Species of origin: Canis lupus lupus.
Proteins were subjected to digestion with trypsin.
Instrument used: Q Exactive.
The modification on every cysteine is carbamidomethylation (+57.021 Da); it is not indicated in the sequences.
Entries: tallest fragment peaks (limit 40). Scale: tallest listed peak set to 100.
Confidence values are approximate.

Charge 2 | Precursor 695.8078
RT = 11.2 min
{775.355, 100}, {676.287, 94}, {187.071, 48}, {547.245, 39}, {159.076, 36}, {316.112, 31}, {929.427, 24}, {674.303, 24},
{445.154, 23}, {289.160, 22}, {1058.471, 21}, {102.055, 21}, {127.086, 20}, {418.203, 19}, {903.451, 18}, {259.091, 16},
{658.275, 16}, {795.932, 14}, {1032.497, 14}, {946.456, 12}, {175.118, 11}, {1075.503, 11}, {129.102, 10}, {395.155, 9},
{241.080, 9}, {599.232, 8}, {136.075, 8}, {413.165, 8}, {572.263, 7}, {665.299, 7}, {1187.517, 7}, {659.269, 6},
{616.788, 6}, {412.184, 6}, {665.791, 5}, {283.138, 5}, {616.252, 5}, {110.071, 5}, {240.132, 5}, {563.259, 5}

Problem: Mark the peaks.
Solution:
ion	m/z
imm(E)	102.055
a2+	159.076
y1+	175.118
b2+	187.071
int EE-H2O	241.080
int EE	259.091
y2+	289.160
b3+	316.112
y3+	418.203
b4+	445.154
y4+	547.245
b5-NH3+	599.232
b5+	616.252
y5-H2O+	658.275
y5+	676.287
y6+	775.355
y7-NH3+	929.427
y7+	946.456
y8-NH3+	1058.471
y8+	1075.503
y9-NH3+	1187.517

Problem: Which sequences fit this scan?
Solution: DAEEK[Carbamyl]VEEENR (prob. 90%)

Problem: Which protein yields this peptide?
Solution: B-cell receptor-associated protein (BCAP31, A0A8C0T297), residues 172 to 182.

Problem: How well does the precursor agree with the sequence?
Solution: Compared with the calculated m/z (695.8077), the error amounts to +0.2 ppm.